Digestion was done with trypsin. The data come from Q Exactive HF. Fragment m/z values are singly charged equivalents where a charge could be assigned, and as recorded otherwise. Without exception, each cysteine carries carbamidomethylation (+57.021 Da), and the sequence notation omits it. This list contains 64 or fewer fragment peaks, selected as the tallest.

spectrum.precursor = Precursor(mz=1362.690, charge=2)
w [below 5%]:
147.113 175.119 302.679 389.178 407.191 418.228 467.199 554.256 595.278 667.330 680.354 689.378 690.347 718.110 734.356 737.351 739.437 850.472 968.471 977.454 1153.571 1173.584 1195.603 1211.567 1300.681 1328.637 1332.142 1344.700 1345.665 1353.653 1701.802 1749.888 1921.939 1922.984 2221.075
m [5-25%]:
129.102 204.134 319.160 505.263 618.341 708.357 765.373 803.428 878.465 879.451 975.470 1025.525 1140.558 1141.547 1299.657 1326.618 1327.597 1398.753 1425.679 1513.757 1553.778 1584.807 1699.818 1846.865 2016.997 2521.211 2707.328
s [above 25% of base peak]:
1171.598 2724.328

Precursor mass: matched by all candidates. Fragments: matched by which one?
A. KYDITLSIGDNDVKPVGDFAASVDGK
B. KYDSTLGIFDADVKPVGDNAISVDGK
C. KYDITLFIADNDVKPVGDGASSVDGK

Result: B, KYDSTLGIFDADVKPVGDNAISVDGK.

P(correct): 99%
Ion assignments:
1171.598	y(12)
505.263	y(5)
1398.753	y(14)
803.428	y(8)
1553.778	b(14)
878.465	b(8)
1326.618	b(12)
1140.558	b(10)
708.357	b(6)
1425.679	b(13)
1584.807	y(16)
129.102	y(1)-H2O
2521.211	b(24)
2016.997	y(20)
765.373	b(7)
1025.525	b(9)
204.134	y(2)
618.341	y(6)
1699.818	y(17)
319.160	y(3)
975.470	y(10)
1513.757	y(15)
690.347	b(6)-H2O
407.191	b(3)
418.228	y(4)
595.278	b(5)
1921.939	b(18)
1749.888	b(16)
554.256	int(PVGDNA)
147.113	y(1)
1153.571	y(12)-H2O
389.178	b(3)-H2O
680.354	a(6)
689.378	y(7)